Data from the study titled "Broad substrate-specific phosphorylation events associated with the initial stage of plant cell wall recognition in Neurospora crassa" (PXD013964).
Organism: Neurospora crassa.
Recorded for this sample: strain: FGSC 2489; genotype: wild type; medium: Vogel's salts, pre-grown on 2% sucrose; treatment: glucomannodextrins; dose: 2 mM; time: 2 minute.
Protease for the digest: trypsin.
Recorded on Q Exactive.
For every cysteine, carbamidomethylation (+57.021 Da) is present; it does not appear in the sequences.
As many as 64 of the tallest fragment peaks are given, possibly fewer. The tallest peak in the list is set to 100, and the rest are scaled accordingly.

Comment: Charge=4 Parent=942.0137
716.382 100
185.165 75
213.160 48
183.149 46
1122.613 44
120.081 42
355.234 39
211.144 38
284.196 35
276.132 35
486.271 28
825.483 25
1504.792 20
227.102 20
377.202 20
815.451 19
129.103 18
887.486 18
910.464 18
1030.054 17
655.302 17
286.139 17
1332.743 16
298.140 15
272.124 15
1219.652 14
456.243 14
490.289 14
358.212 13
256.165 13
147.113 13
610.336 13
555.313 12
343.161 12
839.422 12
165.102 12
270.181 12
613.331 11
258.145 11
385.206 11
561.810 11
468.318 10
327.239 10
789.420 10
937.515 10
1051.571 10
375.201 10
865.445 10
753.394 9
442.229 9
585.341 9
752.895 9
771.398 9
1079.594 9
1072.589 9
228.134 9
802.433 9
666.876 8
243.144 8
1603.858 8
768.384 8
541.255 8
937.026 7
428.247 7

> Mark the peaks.
147.113: y1, 377.202: y3, 490.289: y4, 716.382: y6, 815.451: y7, 1072.589: y9, 1504.792: y13, 752.895: y13 2+, 1603.858: y14, 802.433: y14 2+, 887.486: y16 2+, 937.026: y17 2+, 1030.054: y19 2+, 1079.594: y20 2+, 213.160: b2, 284.196: b3, 355.234: b4, 468.318: b5, 825.483: b8, 1051.571: b10, 1122.613: b11, 561.810: b11 2+, 1219.652: b12, 610.336: b12 2+, 1332.743: b13, 666.876: b13 2+, 129.103: y1-H2O, 258.145: y2-H2O, 185.165: a2, 327.239: a4, 937.515: precursor-H2O 4+, 183.149: int(PI-CO), 211.144: int(PI), 227.102: int(PE), 228.134: int(IN), 243.144: int(NK), 256.165: int(IAA), 270.181: int(VGL), 272.124: int(DVG), 276.132: int(FQ), 286.139: int(VAD), 298.140: int(PEA), 343.161: int(ADVG), 358.212: int(PIF), 375.201: int(FQV), 385.206: int(VADV), 486.271: int(PIFQ), 585.341: int(PIFQV), 120.081: Imm-F, 753.394: y13 2+ isotope

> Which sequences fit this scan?
VIAAINKDPEAPIFQVADVGLVGDLFEKVPELTEK - 99%

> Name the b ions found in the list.
b2, b3, b4, b5, b8, b10, b11, b12 and b13.